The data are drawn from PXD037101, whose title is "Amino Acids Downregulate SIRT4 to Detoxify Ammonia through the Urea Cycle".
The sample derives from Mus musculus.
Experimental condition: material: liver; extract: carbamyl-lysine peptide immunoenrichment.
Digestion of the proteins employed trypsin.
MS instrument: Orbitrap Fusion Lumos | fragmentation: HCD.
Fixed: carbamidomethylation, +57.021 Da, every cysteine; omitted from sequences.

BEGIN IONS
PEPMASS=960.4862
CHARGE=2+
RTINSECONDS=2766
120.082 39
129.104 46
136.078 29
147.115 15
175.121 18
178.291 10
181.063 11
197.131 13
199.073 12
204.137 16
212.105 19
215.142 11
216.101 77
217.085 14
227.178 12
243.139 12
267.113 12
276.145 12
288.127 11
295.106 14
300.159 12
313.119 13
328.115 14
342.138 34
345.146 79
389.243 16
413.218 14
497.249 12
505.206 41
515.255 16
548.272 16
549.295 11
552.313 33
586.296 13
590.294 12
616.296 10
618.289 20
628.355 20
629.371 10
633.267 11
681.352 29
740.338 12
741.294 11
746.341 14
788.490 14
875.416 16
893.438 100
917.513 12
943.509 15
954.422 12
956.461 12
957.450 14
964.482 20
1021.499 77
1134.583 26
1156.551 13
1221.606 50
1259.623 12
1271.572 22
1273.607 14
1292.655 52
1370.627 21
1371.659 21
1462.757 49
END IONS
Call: SQEIGLASLGAPDEYIEK [99%]
Mass error: +2.8 ppm; Protein match: Phenylalanine-4-hydroxylase (Pah, P16331); Position in protein: 303-320; Precursor neutral mass: 1918.958 Da; Cleavage: one end was not made by the enzyme; Order taken from the database: S1-Q2, P12-D13, I16-E17
Peak labels:
y7+: 893.44
b3+: 345.15
b2+: 216.10
y9+: 1021.50
y12+: 1292.66
y11+: 1221.61
y14+: 1462.76
y1-H2O+: 129.10
y4+: 552.31
y5+: 681.35
imm Y: 136.08
y10+: 1134.58
int(PDEYI): 618.29
y8+: 964.48
y3+: 389.24
b5+: 515.26
y7-H2O+: 875.42
y1+: 147.12
b3-NH3+: 328.12
b2-NH3+: 199.07
b5-H2O+: 497.25
int(EIG): 300.16
int(EI): 243.14
int(EI-CO): 215.14